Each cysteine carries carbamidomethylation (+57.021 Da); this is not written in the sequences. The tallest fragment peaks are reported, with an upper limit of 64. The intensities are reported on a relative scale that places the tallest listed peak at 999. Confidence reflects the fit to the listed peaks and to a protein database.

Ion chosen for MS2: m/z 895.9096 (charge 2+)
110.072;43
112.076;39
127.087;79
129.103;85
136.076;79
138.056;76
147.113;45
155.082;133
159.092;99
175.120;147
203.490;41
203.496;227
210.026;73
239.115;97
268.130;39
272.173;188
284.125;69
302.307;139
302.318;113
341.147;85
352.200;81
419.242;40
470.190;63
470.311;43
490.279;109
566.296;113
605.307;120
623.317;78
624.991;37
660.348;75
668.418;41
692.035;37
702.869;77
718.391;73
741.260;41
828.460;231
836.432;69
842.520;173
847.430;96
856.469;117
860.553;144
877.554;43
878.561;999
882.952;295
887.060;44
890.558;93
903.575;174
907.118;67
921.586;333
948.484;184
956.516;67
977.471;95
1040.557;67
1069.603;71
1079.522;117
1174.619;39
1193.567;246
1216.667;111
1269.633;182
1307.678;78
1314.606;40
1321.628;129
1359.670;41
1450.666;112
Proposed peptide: GPGEEQNMTEIDAFPR
Probability correct: 99%
Modifications: none; Precursor mass error: +5.9 ppm; Intensity explained: 27%; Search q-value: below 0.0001; Protein's organism: Bos taurus; Measured neutral mass: 1789.805 Da
Peak annotations: a2 = 127.087 | b2 = 155.082 | y1 = 175.120 | y2 = 272.173 | int(PGE) = 284.125 | b4 = 341.147 | y3 = 419.242 | b5 = 470.190 | y4 = 490.279 | y5 = 605.307 | y6 = 718.391 | y7 = 847.430 | y8 = 948.484 | y9 = 1079.522 | y10 = 1193.567 | y11 = 1321.628 | y12 = 1450.666

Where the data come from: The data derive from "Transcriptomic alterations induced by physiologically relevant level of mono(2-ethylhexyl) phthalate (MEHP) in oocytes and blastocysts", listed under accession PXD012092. Organism of origin: Bos taurus. Sample details: material: in vitro matured oocytes (pool of 200). The proteins underwent trypsin digestion. Measured on Q Exactive.